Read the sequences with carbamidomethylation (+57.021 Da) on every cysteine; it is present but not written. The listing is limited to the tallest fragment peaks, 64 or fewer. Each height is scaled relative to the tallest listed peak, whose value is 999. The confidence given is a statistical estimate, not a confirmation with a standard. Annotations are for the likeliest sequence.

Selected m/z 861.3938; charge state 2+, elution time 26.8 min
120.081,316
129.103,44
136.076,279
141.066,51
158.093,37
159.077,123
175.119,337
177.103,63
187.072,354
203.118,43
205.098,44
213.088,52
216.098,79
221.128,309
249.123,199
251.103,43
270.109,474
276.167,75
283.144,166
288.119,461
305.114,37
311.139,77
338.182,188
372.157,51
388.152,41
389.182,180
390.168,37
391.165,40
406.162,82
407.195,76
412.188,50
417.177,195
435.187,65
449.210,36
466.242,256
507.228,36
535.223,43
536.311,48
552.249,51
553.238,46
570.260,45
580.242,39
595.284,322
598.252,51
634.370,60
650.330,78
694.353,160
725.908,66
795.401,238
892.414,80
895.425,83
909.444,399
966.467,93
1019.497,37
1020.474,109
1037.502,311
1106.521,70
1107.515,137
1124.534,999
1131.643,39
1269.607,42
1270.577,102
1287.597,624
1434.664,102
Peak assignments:
mz,ion
175.12,y1
338.18,y2
466.24,y3
595.28,y4
694.35,y5
795.40,y6
909.44,y7
1037.50,y8
1124.53,y9
1287.60,y10
1434.66,y11
187.07,b2
288.12,b3
435.19,b4
598.25,b5
158.09,y1-NH3
449.21,y3-NH3
892.41,y7-NH3
1019.50,y8-H2O
1020.47,y8-NH3
1106.52,y9-H2O
1107.52,y9-NH3
1270.58,y10-NH3
270.11,b3-H2O
417.18,b4-H2O
580.24,b5-H2O
159.08,a2
407.20,a4
570.26,a5
216.10,internal SQ
221.13,internal TF-CO
249.12,internal TF
251.10,internal YS
283.14,internal FY-CO
311.14,internal FY
412.19,internal TFY
120.08,imm(F)
136.08,imm(Y)
Putative IDs:
  GETFYSQNTVEQYR: 99%
Modifications: none
Chemical formula: C75H108N20O27
Calculated mass: 1720.7693 Da
Precursor error: +2.2 ppm
Intensity explained: 84%
Bond coverage: 12 of 13
Protein's organism: Myxococcus xanthus
Order not shown by the fragments: G1-E2

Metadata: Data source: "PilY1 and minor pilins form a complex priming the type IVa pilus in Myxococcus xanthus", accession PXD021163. Origin (species): Myxococcus xanthus DK 1622. The sample: strain: DK1622 derivative. The proteins had been digested by trypsin. The mass spectrometer used for acquisition was Q Exactive.